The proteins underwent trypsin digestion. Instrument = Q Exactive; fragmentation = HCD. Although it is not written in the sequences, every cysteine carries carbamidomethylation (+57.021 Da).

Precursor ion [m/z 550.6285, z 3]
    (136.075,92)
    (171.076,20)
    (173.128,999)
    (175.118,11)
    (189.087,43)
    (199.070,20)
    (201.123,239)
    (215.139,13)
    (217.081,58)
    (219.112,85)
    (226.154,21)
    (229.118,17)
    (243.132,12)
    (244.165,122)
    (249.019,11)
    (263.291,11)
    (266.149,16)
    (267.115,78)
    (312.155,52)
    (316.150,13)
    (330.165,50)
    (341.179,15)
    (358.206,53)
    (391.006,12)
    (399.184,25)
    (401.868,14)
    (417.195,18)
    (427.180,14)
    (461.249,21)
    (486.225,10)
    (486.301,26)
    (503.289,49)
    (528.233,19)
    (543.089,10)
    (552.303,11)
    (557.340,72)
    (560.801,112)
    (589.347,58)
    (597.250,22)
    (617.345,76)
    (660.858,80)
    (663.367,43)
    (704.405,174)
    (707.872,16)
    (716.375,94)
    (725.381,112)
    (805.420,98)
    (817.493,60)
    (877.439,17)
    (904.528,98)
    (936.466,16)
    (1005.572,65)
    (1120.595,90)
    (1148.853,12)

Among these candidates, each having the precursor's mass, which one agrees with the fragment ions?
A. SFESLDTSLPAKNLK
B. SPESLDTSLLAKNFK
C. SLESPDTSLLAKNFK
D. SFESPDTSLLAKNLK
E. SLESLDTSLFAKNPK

Option E: SLESLDTSLFAKNPK. The counts of b and y ions that match are 1 for A, 0 for B, 6 for C, 0 for D and 17 for E.

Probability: 0.99
Identified fragments:
int(TS-H2O): 171.08
a2: 173.13
int(TS): 189.09
int(ES-H2O): 199.07
b2: 201.12
int(LE-CO): 215.14
int(ES): 217.08
int(FA): 219.11
y2-H2O: 226.15
int(LD): 229.12
int(LE): 243.13
y2: 244.17
b3-H2O: 312.16
int(SLD): 316.15
b3: 330.17
y3-NH3: 341.18
y3: 358.21
b4-H2O: 399.18
b4: 417.20
int(FAKN): 461.25
y4: 486.30
y9++: 503.29
y5: 557.34
y10++: 560.80
y11++: 617.35
y12++: 660.86
y6: 704.41
y13-H2O++: 716.38
y13++: 725.38
y7: 817.49
y8: 904.53
y9: 1005.57
y10: 1120.60